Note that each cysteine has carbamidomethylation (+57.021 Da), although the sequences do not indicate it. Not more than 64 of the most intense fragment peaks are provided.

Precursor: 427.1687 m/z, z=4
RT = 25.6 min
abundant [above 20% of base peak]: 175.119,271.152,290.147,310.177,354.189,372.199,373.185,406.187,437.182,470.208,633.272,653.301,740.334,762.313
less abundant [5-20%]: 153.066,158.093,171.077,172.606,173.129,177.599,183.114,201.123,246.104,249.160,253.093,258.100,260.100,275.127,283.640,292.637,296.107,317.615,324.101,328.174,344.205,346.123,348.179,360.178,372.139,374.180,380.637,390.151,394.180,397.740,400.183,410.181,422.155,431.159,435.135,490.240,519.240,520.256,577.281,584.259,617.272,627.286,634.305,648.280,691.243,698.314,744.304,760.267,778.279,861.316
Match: HHDEDGSTENFM(+15.99)DR [99%]
Chemical formula: C67H96N22O29S
Precursor mass error: +1.3 ppm
Bond coverage: 10 of 13
Annotation: {"175.119": "y1", "290.147": "y2", "437.182": "y3", "373.185": "y3-CH4SO", "275.127": "b2", "346.123": "b6 2+", "691.243": "b6", "317.615": "b5 2+", "760.267": "b7-H2O", "380.637": "b7-H2O 2+", "520.256": "y4-CH4SO", "584.259": "y4", "372.139": "b3-H2O", "390.151": "b3", "861.316": "b8-H2O", "431.159": "b8-H2O 2+", "260.100": "b4 2+", "158.093": "y1-NH3", "778.279": "b7"}
Probable co-eluting peptide: RNTM(+15.99)EYCYK (3+, m/z 427.52): b2 271.152, y2 310.177, b3 372.199, y3 470.208, y4 633.272, b5 648.280, y5 762.313

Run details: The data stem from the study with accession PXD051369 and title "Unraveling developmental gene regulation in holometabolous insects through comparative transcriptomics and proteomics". Taxonomy: Bombyx mori. Recorded for this sample: material: whole animal; time: pupa, day 3 post-pupation; stage: pupa. Protease used: trypsin. Instrument: Orbitrap Exploris 480; fragmentation: HCD.